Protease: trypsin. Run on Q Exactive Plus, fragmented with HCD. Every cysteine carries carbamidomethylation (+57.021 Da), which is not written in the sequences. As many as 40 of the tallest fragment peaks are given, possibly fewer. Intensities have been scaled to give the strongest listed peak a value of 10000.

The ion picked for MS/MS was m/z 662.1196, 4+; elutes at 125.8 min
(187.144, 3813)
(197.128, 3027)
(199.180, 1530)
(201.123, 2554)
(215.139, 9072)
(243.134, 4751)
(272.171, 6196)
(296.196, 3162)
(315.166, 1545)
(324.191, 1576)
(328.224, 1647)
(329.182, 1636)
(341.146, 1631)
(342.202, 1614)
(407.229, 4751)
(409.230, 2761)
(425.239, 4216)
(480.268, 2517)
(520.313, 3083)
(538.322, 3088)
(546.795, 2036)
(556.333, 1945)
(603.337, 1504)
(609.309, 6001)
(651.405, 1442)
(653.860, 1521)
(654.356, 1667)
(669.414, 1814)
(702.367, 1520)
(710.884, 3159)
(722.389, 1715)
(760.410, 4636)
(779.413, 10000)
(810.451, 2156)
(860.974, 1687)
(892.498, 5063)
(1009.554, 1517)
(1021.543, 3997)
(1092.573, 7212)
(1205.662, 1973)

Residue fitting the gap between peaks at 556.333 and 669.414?
The gap amounts to 113.081; the matching residue is leucine or isoleucine (L/I) at residue mass 113.084.

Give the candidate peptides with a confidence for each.
ELVTLLEQTVVNTLAELGIEAHPR - confident, 99%

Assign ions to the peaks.
* 201.12 = VT internal
* 215.14 = a2
* 243.13 = b2
* 272.17 = y2
* 315.17 = VNT internal
* 324.19 = b3-H2O
* 328.22 = TLL internal
* 329.18 = QTV internal
* 342.20 = b3
* 409.23 = y3
* 425.24 = b4-H2O
* 480.27 = y4
* 538.32 = b5-H2O
* 546.80 = y10 2+
* 556.33 = b5
* 603.34 = y11 2+
* 609.31 = y5
* 651.41 = b6-H2O
* 653.86 = y12 2+
* 654.36 = y12 2+ M+1
* 669.41 = b6
* 702.37 = y13-NH3 2+
* 710.88 = y13 2+
* 722.39 = y6
* 760.41 = y14 2+
* 779.41 = y7
* 892.50 = y8
* 1009.55 = b9-H2O
* 1021.54 = y9
* 1092.57 = y10
* 1205.66 = y11

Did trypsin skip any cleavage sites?
None were missed.

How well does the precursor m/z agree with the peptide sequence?
The calculated m/z is 662.1182, so the error is +2.2 ppm.

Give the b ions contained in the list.
b2, b3, b5 and b6.